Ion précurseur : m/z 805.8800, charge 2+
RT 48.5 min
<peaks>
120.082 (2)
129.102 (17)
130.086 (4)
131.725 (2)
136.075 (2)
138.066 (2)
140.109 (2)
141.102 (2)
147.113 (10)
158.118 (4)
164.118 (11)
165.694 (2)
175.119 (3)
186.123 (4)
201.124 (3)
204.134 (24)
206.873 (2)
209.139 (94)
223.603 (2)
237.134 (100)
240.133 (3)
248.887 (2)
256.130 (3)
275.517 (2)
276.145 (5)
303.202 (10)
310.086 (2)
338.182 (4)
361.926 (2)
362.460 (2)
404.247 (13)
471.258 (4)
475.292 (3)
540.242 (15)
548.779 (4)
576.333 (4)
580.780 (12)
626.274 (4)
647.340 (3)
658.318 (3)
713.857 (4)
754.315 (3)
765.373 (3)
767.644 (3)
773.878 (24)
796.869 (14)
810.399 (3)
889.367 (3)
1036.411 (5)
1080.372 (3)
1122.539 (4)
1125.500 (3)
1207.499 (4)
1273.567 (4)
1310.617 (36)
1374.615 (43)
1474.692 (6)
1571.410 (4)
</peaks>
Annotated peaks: {"147.113": "y1 +K", "204.134": "y2 +G", "303.202": "y3 +V", "404.247": "y4 +T", "576.333": "y6 +TA", "810.399": "y8 +SM[Oxidation]", "1273.567": "y12", "1374.615": "y13 +T", "237.134": "b2 +HV", "338.182": "b3 +T", "540.242": "b5 +SD", "1207.499": "b11", "129.102": "y1-H2O", "130.086": "y1-NH3", "186.123": "y2-H2O", "1122.539": "y11-CH4SO", "1310.617": "y13-CH4SO", "209.139": "a2", "773.878": "p-CH4SO^2+", "796.869": "p-H2O^2+", "201.124": "VT internal", "120.082": "immonium F"}
Candidate sequences:
- HVTSDFNSM[Oxidation]TATVGK, probability 90%
Monoisotopic mass: 1609.7406 Da
Cleavages seen: 9 of 14
Precursor neutral mass: 1609.745 Da

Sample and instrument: The origin of the sample is Homo sapiens. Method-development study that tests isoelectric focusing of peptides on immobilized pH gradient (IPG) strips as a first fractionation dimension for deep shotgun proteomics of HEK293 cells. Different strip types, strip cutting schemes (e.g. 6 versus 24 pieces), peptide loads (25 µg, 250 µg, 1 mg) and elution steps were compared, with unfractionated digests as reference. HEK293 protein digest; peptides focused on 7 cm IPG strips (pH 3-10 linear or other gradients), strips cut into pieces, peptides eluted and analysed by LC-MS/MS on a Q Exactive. Sample conditions: run type: fraction series; strain: HEK293; material: cells; dose: 250 µg peptide; fraction: 05. The proteins were cleaved with trypsin. Peptide fragmentation: HCD.